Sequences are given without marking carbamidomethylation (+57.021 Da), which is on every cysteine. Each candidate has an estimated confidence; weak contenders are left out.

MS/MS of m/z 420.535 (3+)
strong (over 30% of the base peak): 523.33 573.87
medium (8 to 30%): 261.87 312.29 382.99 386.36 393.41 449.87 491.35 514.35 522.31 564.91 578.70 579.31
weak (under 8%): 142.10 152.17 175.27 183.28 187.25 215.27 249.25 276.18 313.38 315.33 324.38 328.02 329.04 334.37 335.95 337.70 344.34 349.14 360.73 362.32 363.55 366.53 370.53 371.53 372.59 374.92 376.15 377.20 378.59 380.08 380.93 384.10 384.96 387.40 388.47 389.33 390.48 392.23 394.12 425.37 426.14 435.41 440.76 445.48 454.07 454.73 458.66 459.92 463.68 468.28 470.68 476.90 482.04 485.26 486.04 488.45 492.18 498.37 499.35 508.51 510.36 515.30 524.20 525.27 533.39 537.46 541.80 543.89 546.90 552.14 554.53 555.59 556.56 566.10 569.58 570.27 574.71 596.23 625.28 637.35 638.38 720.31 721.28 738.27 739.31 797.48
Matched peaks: 175.27 -> y_1 +R, 522.31 -> y_4 +PIH, 261.87 -> y_4^2+, 637.35 -> y_5 +D, 449.87 -> y_7^2+ +TC, 523.33 -> y_8^2+ +M[+15.9949], 573.87 -> y_9^2+ +T, 382.99 -> y_9^3+, 215.27 -> b_2 +LT, 738.27 -> b_6, 514.35 -> y_8-H2O^2+, 564.91 -> y_9-H2O^2+, 187.25 -> a_2, 312.29 -> y_2 or b_5^2+, 638.38 -> y_5 M+1, 739.31 -> b_6 M+1
Peptide call: LTM[+15.9949]TCDPIHR [almost certain]
Mods: oxidation on M3 | Matched intensity: 52% | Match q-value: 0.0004 | Protein's organism: Drosophila melanogaster | Neutral mass: 1258.583 Da

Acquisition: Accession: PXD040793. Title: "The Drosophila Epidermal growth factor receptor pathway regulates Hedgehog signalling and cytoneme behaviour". The sample analysed here came from Drosophila melanogaster. Protein digestion was performed with trypsin. Instrument and fragmentation method: LTQ Orbitrap Velos, CID. The fragment scans are low resolution (about ±0.5 m/z).